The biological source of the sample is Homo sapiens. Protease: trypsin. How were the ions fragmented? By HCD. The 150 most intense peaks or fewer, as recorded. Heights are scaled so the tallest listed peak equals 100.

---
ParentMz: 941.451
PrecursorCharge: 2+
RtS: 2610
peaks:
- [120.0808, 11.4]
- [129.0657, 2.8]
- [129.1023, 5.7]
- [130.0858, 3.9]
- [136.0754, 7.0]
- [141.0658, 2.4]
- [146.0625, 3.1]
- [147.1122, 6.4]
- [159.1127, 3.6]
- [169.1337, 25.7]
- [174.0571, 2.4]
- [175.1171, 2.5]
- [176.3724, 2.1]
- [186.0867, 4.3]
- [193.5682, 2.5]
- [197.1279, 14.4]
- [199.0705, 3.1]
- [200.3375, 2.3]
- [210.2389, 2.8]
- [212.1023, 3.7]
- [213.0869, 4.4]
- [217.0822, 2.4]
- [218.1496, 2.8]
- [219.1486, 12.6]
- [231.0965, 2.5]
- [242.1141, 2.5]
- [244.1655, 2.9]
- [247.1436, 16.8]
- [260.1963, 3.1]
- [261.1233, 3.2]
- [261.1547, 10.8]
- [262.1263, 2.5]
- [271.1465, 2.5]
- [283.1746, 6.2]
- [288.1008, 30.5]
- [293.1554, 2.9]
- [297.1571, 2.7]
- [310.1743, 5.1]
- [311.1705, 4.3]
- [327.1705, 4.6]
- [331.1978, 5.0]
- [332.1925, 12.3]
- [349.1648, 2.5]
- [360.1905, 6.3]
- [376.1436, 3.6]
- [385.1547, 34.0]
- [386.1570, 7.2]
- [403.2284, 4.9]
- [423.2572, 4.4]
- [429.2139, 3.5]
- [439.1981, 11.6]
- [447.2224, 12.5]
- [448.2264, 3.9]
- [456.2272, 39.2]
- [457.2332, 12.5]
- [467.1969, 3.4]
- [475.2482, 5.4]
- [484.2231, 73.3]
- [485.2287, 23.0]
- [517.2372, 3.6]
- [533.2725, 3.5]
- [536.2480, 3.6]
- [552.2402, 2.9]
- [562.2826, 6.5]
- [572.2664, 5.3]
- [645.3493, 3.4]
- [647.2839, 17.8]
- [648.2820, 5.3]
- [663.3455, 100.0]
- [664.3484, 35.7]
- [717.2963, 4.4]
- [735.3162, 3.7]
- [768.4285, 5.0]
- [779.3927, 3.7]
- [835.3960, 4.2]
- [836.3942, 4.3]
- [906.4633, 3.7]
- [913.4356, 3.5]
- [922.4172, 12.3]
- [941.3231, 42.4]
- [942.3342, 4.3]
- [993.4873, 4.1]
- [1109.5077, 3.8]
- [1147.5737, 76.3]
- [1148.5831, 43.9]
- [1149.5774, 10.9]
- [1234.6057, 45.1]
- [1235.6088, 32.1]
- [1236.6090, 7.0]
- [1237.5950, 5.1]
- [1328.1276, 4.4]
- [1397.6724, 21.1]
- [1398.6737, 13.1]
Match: [Carbamyl]-MNPVYSPGSSGVPYANAK
Match probability: 0.90
PTMs: carbamylation on the N-terminus | Formula: C82H124N22O27S | Monoisotopic mass: 1880.8727 Da | Share of listed intensity explained: 45% | Bond coverage: 10 of 17 | From protein: Myelin-associated neurite-outgrowth inhibitor (FAM168B, A1KXE4) | Residues: 1-18 | Neutral mass: 1880.887 Da | Order not shown by the fragments: M1-V4, P7-G8, S10-V12, P13-Y14
Labelled peaks:
- 663.35: y6
- 1147.57: y12
- 1234.61: y13
- 1148.58: y12 iso1
- 664.35: y6 iso1
- 1235.61: y13 iso1
- 1397.67: y14
- 1398.67: y14 iso1
- 447.22: int(PVYS)
- 332.19: y3
- 1149.58: y12 iso2
- 136.08: Imm-Y
- 1236.61: y13 iso2
- 147.11: y1
- 360.19: int(PVY)
- 129.10: y1-H2O
- 403.23: y4
- 717.30: b6-H2O
- 311.17: int(NPV)
- 993.49: y10
- 130.09: y1-NH3
- 448.23: int(PVYS) iso1
- 735.32: b6
- 906.46: y9
- 517.24: int(PYANA)
- 218.15: y2
- 242.11: int(SPG)